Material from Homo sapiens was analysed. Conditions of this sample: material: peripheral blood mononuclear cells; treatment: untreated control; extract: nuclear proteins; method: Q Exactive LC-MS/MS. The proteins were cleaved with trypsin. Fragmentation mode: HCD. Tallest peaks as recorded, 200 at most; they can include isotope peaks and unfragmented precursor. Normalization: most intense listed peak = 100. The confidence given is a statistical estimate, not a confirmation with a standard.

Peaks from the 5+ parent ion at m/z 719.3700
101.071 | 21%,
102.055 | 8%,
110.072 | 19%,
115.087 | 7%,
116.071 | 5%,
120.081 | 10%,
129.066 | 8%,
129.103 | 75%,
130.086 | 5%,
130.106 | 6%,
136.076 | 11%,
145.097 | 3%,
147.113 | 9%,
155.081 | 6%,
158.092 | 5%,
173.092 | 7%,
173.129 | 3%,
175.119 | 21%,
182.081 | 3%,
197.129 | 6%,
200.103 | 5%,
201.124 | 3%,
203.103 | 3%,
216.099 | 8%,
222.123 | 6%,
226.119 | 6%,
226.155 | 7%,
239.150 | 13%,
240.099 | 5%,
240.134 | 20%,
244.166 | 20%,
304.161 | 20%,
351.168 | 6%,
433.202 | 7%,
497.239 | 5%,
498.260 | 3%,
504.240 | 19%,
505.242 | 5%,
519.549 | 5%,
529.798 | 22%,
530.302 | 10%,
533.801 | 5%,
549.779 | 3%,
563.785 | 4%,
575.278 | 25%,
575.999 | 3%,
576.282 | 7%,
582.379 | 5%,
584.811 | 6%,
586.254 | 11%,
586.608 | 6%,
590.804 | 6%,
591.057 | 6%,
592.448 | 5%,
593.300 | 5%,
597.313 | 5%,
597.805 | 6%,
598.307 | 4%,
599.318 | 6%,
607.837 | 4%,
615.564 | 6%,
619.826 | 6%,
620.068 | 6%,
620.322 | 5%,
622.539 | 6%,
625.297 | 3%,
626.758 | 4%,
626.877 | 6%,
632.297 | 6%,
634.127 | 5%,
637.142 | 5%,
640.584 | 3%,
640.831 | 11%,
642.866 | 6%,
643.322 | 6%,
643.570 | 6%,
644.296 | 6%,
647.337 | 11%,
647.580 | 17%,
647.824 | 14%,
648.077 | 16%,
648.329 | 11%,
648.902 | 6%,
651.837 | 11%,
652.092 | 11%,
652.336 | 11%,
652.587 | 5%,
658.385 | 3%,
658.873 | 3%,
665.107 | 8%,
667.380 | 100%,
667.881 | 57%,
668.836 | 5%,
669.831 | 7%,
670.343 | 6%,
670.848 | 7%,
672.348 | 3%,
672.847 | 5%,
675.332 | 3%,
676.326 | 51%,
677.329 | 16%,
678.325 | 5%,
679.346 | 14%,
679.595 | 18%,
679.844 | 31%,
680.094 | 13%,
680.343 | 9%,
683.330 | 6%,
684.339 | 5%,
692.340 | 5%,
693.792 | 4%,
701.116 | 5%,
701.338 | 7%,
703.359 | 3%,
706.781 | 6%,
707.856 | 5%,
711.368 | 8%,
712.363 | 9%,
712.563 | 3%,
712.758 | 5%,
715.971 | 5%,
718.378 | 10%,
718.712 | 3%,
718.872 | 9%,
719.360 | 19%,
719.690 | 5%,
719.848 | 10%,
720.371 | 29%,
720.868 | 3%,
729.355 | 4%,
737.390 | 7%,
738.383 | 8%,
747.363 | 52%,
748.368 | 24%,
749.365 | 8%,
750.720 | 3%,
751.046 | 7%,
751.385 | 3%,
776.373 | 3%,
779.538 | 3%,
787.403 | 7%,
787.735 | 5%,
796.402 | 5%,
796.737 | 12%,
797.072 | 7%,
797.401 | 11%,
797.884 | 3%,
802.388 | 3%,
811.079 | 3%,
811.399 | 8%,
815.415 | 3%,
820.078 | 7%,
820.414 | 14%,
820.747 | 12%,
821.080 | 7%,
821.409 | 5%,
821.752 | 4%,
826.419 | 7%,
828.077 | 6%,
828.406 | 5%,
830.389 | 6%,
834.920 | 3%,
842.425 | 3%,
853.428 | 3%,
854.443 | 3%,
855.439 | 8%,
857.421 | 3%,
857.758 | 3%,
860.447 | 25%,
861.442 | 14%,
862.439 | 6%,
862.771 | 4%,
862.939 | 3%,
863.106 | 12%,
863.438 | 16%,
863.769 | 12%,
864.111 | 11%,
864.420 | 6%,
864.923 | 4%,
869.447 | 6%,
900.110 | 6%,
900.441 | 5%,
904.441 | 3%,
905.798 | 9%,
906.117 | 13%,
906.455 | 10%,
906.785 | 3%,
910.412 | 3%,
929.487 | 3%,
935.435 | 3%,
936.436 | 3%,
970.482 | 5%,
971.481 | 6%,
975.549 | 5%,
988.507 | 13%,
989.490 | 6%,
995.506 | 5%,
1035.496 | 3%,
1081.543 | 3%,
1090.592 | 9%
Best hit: QKEQQLKEVAEKQEATRQDHAQQLATAAEER via the M+1 peak, probable, 90%
Modified residues: none
Molecular formula: C148H247N49O55
Explained intensity: 25%
Backbone bonds with an ion: 9 of 30
From protein: Nuclear mitotic apparatus protein 1 (NUMA1, Q14980)
Organism: Homo sapiens
Stretches of unproven order: Q1-Q22
Peak annotations: a1 = 101.071 | E immonium = 102.055 | H immonium = 110.072 | b2-H2O++ = 120.081 | y1-NH3 = 158.092 | y1 = 175.119 | b2-H2O = 239.150 | b2-NH3 = 240.134 | y2 = 304.161 | y3 = 433.202 | b4-NH3 = 497.239 | b8-NH3++ = 498.260 | y4 = 504.240 | y4 isotope = 505.242 | y10-H2O++ = 549.779 | y5 = 575.278 | y5 isotope = 576.282 | b5-NH3 = 625.297 | b11-H2O++ = 647.337 | y6 = 676.326 | y6 isotope = 677.329 | y7-H2O = 729.355 | b6-H2O = 737.390 | b6-NH3 = 738.383 | y7 = 747.363 | y7 isotope = 748.368 | y7 2nd isotope = 749.365 | y15-H2O++ = 853.428 | y8 = 860.447 | y16-NH3++ = 904.441 | y9-NH3 = 971.481 | y9 = 988.507 | b8-NH3 = 995.506